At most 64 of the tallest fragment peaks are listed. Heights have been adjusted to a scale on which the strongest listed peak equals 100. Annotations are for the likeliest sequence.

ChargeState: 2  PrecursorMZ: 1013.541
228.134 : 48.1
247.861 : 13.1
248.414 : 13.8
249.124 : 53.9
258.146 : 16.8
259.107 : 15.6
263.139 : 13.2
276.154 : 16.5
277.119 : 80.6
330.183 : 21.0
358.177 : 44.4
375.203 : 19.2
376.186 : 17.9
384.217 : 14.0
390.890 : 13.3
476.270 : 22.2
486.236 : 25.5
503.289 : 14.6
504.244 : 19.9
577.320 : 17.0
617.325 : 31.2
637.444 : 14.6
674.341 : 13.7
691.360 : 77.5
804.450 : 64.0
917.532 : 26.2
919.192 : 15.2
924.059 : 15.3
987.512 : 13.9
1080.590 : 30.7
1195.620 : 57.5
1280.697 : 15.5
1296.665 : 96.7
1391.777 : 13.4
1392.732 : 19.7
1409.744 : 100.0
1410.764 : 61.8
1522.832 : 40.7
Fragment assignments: 276.154 is y2 +EK, 476.270 is y4 +SI, 577.320 is y5 +T, 691.360 is y6 +N, 804.450 is y7 +L, 917.532 is y8 +I, 1080.590 is y9 +Y, 1195.620 is y10 +D, 1296.665 is y11 +T, 1409.744 is y12 +L, 1522.832 is y13 +L, 277.119 is b2 +EF, 376.186 is b3 +V, 504.244 is b4 +Q, 617.325 is b5 +L, 258.146 is y2-H2O, 1392.732 is y12-NH3, 259.107 is b2-H2O, 358.177 is b3-H2O, 486.236 is b4-H2O, 249.124 is a2, 228.134 is int(VQ), 375.203 is int(FVQ)
Best match: EFVQLLTDYILNTSIEK (confidence 99%)
PTMs: none
Formula: C93H148N20O30
Cleavages seen: 13 of 16
Protein: HECT-type E3 ubiquitin transferase (EHI_011530, C4M9I9)
Location: 500-516
Precursor neutral mass: 2025.067 Da
Stretches of unproven order: E1-F2, S14-I15, E16-K17

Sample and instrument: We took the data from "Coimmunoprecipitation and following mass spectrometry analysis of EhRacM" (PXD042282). The analysed material came from Entamoeba histolytica HM-1:IMSS. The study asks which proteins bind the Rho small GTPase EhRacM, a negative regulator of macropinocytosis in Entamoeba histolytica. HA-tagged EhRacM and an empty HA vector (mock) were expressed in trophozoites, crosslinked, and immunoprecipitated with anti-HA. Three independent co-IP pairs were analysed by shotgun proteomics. Experimental condition: strain: HM-1:IMSS; material: trophozoites; genotype: HA-EhRacM overexpression; treatment: DSP crosslinking; medium: BIS medium; extract: anti-HA co-immunoprecipitation eluate. Proteins were proteolysed with trypsin. Recorded on Orbitrap Fusion Lumos.